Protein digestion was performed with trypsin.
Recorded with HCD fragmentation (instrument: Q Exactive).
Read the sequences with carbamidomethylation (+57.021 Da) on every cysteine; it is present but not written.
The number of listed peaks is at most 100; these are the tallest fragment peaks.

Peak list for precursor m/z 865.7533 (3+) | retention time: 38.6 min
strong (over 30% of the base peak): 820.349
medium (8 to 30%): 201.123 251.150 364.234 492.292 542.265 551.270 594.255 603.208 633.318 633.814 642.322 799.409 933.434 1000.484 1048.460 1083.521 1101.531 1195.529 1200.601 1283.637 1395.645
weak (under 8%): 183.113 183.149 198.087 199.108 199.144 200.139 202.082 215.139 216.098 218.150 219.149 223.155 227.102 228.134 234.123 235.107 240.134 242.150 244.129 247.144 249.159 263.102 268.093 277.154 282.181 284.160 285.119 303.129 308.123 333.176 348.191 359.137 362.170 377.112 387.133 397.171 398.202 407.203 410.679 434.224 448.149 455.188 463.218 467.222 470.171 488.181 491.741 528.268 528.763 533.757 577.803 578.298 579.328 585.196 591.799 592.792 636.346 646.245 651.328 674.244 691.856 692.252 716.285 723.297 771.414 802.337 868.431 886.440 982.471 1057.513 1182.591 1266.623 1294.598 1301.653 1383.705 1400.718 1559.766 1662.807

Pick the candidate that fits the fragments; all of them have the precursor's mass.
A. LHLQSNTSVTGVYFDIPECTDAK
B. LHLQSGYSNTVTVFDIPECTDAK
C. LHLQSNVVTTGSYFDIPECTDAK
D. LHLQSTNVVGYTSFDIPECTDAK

Candidate B, LHLQSGYSNTVTVFDIPECTDAK.

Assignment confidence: 0.99
Peak labels: {"int(QS-H2O)": 198.087, "int(PE-CO)": 199.108, "y2-H2O": 200.139, "y2-NH3": 201.123, "int(SN)": 202.082, "int(QS)": 216.098, "y2": 218.150, "int(VF-CO)": 219.149, "a2": 223.155, "int(PE)": 227.102, "int(FD-CO)": 235.107, "int(LQ)": 242.150, "int(VF)": 247.144, "b2": 251.150, "int(FD)": 263.102, "int(SNT-H2O)": 285.119, "int(SNT)": 303.129, "int(SGY)": 308.123, "y3": 333.176, "int(TVF)": 348.191, "int(VFD)": 362.170, "b3": 364.234, "int(CTD)": 377.112, "int(PEC)": 387.133, "y7++": 410.679, "y4": 434.224, "int(CTDA)": 448.149, "int(TVFD)": 463.218, "y8++": 467.222, "int(PECT)": 488.181, "b9-H2O++": 491.741, "b4": 492.292, "b10-H2O++": 542.265, "b10++": 551.270, "b5": 579.328, "b11-H2O++": 591.799, "y5": 594.255, "int(PECTD)": 603.208, "b6": 636.346, "b12-H2O++": 642.322, "b12++": 651.328, "int(PECTDA)": 674.244, "b13-H2O++": 691.856, "y6": 723.297, "a7": 771.414, "b7": 799.409, "y7-H2O": 802.337, "y7": 820.349, "b8-H2O": 868.431, "b8": 886.440, "y8": 933.434, "b9-H2O": 982.471, "b9": 1000.484, "y9": 1048.460, "b10-H2O": 1083.521, "b10": 1101.531, "b11-H2O": 1182.591, "y10": 1195.529, "b11": 1200.601, "b12-H2O": 1283.637, "y11": 1294.598, "b12": 1301.653, "y12": 1395.645, "b13": 1400.718, "b15": 1662.807}